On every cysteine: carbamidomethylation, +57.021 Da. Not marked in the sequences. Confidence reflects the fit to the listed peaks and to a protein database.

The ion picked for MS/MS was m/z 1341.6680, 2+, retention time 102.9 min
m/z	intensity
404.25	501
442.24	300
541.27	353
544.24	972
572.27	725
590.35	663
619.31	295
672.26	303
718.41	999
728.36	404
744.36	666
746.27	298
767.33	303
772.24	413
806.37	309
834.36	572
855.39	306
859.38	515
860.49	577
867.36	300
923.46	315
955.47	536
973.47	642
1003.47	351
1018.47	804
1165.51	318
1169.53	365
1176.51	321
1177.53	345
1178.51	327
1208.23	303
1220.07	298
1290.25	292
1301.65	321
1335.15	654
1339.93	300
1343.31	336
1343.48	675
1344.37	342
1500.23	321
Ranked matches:
1. WDIETVDLFELNEAFAAQSVAVSK | 90%
Mods: none
Elemental formula: C122H184N28O40
Calculated mass: 2681.3225 Da
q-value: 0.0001
Measured neutral mass: 2681.321 Da
Order not fixed by the main ion series: W1-E4, T5-V6, L8-F15, S19-V20, A21-K24
Explained peaks: 404.25 [y4]; 590.35 [y6]; 718.41 [y7]; 860.49 [y9]; 544.24 [b4]; 744.36 [b6]; 859.38 [b7]

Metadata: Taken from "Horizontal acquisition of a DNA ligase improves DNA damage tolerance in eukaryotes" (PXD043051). Taxonomy: Adineta vaga. The sample: material: whole animal soluble protein extract. The enzyme used for digestion was trypsin. Acquired on timsTOF Pro.